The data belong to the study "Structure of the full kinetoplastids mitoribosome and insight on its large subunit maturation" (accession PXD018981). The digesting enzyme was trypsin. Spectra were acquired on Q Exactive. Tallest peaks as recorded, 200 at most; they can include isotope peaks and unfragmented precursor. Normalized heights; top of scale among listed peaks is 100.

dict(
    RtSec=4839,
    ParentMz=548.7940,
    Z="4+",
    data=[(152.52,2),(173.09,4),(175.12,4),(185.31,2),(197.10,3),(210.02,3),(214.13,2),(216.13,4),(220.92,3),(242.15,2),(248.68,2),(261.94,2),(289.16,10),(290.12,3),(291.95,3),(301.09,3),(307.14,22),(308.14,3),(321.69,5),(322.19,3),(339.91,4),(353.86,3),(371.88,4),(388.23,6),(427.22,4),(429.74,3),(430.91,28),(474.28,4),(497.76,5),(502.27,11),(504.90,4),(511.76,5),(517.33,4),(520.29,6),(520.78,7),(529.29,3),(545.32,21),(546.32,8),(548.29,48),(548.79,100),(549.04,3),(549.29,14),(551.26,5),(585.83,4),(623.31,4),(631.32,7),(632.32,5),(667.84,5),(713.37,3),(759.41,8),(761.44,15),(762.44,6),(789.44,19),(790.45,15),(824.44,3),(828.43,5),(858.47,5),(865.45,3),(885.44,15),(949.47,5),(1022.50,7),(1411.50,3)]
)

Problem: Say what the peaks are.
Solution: precursor(4+) 548.79; b8 885.44; y5 502.27; y3 289.16; y7 759.41; b9 1022.50; y10-NH3(2+) 520.78; y6 631.32; y10-H2O(2+) 520.29; y4 388.23; b9(2+) 511.76; y8 858.47; b12(2+) 667.84; y6 13C 632.32; y1 175.12; b2 173.09; b11-H2O(2+) 623.31; y11(2+) 585.83; y8(2+) 429.74; y10(2+) 529.29; precursor(4+) 13C 549.04

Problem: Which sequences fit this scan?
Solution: {"TADNRVIDHIQAVKENVGGR": 0.99}

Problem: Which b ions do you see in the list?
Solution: b2, b8, b9 and b12.

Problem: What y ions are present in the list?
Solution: y1, y3, y4, y5, y6, y7, y8, y10 and y11.

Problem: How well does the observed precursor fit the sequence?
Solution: Referenced to the computed m/z of 548.7937, the error is +0.5 ppm.